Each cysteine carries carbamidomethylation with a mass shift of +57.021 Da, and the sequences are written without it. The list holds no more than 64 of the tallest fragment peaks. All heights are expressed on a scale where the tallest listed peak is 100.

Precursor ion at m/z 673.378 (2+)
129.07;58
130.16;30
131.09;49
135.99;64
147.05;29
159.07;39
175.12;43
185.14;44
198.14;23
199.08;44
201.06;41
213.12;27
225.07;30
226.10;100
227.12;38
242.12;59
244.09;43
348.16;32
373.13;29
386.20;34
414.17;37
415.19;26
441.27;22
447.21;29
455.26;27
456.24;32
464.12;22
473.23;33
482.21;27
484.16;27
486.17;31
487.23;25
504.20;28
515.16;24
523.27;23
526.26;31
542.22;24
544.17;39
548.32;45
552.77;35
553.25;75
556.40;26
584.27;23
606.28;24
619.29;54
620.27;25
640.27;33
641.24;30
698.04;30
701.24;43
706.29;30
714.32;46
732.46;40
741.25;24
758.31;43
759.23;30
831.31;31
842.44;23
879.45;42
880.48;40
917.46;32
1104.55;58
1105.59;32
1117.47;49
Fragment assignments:
m/z 147.05: y1 +K
m/z 348.16: y3 +SN
m/z 447.21: y4 +V
m/z 548.32: y5 +T
m/z 619.29: y6 +A
m/z 732.46: y7 +L
m/z 879.45: y8 +F
m/z 504.20: y9++ +Q
m/z 1104.55: y10 +P
m/z 552.77: y10++
m/z 242.12: b2 +LQ
m/z 129.07: y1-H2O
m/z 225.07: b2-NH3
m/z 620.27: y6 13C
m/z 1105.59: y10 13C
Proposed peptides:
1. LQPQFLATVSNK	near certain
Mods: none
Calculated monoisotopic mass: 1344.7402 Da
Intensity explained: 26%
Backbone bonds with an ion: 9 of 11
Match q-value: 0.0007
Species: Trichodesmium erythraeum

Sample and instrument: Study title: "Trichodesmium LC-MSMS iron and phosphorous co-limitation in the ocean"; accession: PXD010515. Sample origin: Trichodesmium erythraeum IMS101. Sample details: strain: IMS101. Protease for the digest: trypsin. The instrument used was Orbitrap Fusion. Expect fragment mass errors of up to 0.5 m/z.